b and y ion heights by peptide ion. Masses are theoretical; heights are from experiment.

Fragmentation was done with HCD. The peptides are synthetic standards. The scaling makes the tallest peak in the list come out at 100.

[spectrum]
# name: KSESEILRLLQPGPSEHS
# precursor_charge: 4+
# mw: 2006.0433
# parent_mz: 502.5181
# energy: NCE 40
m/z	I	ion
106.050	12	y1
173.092	1	b3++
216.134	9	b2
243.109	89	y2
278.622	33	y5++
315.178	3	b8+++
345.177	8	b3
355.659	38	y7++
372.151	15	y3
432.209	7	b4
459.183	33	y4
472.264	92	b8++
528.806	96	b9++
556.236	100	y5
561.251	27	b5
585.348	83	b10++
613.258	49	y6
649.377	49	b11++
674.336	10	b6
710.310	47	y7
787.420	5	b7
943.521	7	b8
1056.605	7	b9
1169.689	18	b10

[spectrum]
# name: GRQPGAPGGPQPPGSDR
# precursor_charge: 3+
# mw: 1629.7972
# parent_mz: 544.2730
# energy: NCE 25
m/z	I	ion
175.119	2	y1
266.130	2	y5++
284.154	2	b6++
314.656	49	y6++
332.680	4	b7++
342.188	5	b3
361.191	1	b8++
389.701	12	b9++
427.212	19	y8++
434.199	2	y4
438.228	8	b10++
455.723	4	y9++
496.263	2	b5
502.257	53	b11++
531.252	19	y5
532.760	32	y11++
550.783	9	b12++
567.300	45	b6
628.305	100	y6
645.315	3	y14++
721.374	8	b8
756.363	3	y7
778.395	31	b9
853.416	3	y8
967.459	2	y10
1003.507	15	b11

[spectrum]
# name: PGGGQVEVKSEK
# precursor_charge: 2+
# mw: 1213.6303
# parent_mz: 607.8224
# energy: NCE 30
m/z	I	ion
147.113	44	y1
155.081	31	b2
212.103	25	b3
276.155	13	y2
363.187	64	y3
397.183	41	b5
491.282	34	y4
496.251	34	b6
530.785	26	y10++
534.770	16	b11++
559.296	64	y11++
590.351	31	y5
625.294	31	b7
719.393	60	y6
724.362	30	b8
818.462	53	y7
852.457	27	b9
939.489	15	b10
1003.542	21	y9
1060.563	53	y10
1068.532	17	b11
1117.585	100	y11

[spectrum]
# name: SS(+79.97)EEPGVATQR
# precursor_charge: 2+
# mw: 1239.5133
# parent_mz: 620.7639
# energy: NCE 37
m/z	I	ion
175.119	6	y1
255.038	1	b2
303.178	2	y2
364.706	15	y7++
404.225	6	y3
475.262	19	y4
574.331	6	y5
631.352	16	y6
728.405	100	y7
857.448	7	y8
986.490	2	y9

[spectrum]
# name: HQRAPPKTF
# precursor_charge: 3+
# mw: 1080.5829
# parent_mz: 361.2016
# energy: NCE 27
m/z	I	ion
166.086	73	y1
211.617	12	b3++
247.135	13	b4++
267.134	29	y2
295.662	52	b5++
344.188	21	b6++
408.235	100	b7++
408.740	34	y7++
422.226	8	b3
458.759	20	b8++
472.769	7	y8++
492.282	6	y4
493.263	13	b4
589.334	8	y5
590.316	10	b5